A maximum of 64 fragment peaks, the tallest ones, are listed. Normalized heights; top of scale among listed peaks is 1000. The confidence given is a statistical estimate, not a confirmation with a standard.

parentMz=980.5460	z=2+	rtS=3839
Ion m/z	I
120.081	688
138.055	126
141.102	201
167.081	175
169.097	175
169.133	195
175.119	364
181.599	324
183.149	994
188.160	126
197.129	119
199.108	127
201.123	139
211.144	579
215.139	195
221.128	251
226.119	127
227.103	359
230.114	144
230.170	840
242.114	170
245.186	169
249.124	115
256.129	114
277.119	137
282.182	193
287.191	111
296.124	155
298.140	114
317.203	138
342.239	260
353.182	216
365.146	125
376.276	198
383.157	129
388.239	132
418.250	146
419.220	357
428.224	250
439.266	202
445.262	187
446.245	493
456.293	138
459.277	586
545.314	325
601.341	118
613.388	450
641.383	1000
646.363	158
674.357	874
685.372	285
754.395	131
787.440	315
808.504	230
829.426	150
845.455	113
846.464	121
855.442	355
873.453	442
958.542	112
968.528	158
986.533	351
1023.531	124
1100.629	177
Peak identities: {"y_2": 245.19, "y_3": 342.24, "b_1": 287.19, "b_2": 388.24, "b_3": 459.28, "b_5": 685.37, "b_7": 873.45, "b_8": 986.53, "b_6-18": 754.40, "b_7-18": 855.44, "b_8-18": 968.53, "a_7": 845.46, "a_8": 958.54, "internal APL": 282.18, "internal APE": 298.14, "imm. F": 120.08, "whole tag": 230.17, "a_7 iso1": 846.46}
Candidates:
#1 (tmt)-GTAPESTLITFEAAPLL - almost certain
Mods: a TMT 6/10/11-plex tag on the N-terminus; Calculated mass: 1959.0767 Da; Precursor mass error: +0.4 ppm; Intensity explained: 30%; Protein: Transmembrane protein 115 (Predicted) (Tmem115, A6I2X2); Protein positions: 334-350; Taxon: Rattus norvegicus; Measured neutral mass: 1959.077 Da

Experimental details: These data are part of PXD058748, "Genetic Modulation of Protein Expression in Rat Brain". The sample under study is from Rattus norvegicus. Conditions of this sample: material: whole brain. Protease used: trypsin. Acquisition: HCD on Orbitrap Fusion.